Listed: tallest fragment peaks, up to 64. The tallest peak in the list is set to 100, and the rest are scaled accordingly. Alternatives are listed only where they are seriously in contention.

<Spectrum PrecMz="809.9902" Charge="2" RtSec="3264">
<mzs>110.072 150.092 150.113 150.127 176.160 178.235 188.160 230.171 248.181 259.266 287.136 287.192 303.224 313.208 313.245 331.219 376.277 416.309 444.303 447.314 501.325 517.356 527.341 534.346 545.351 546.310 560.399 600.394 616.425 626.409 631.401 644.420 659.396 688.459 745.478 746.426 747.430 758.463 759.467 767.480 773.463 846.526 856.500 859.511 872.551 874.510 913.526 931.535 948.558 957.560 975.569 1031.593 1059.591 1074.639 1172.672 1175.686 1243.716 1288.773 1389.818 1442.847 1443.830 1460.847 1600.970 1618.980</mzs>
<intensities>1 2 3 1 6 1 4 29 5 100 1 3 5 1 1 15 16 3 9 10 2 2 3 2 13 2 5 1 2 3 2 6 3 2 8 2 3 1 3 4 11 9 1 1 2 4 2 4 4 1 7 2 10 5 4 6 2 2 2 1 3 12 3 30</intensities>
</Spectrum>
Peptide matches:
- [TMT6plex]-TLTVETGQLAK[TMT6plex]	0.99
Mods: a TMT 6/10/11-plex tag on the N-terminus and a TMT 6/10/11-plex tag on K11
Formula: C66[13C]8H129N15[15N]2O22
Matched intensity: 56%
Bond coverage: 10 of 10
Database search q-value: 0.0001
Neutral mass: 1617.966 Da
Matched peaks: 230.171 [intact tag], 287.136 [internal TGQ], 303.224 [a1], 331.219 [b1], 376.277 [y1], 416.309 [a2], 444.303 [b2], 447.314 [y2], 517.356 [a3], 527.341 [b3-18], 545.351 [b3], 560.399 [y3], 616.425 [a4], 626.409 [b4-18], 644.420 [b4], 688.459 [y4], 745.478 [y5], 773.463 [b5], 846.526 [y6], 856.500 [b6-18], 874.510 [b6], 913.526 [b7-18], 931.535 [b7], 957.560 [y7-18], 975.569 [y7], 1031.593 [a8], 1059.591 [b8], 1074.639 [y8], 1172.672 [b9], 1175.686 [y9], 1243.716 [b10], 1288.773 [y10], 1618.980 [precursor]
Probably co-isolated: [TMT6plex]-TASGIVLPDSAK[TMT6plex] (2+, m/z 808.99): 534.346 [y3], 546.310 [b4], 659.396 [b5], 746.426 [y5], 758.463 [b6], 859.511 [y6]

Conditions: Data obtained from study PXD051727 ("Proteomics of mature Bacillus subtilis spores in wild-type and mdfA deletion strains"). Sample species: Bacillus subtilis PY79. Conditions of this sample: strain: PY79; material: mature spores; extract: high pH reversed-phase peptide fraction; fraction: 5. The sample was digested using trypsin. Instrument = Orbitrap Fusion.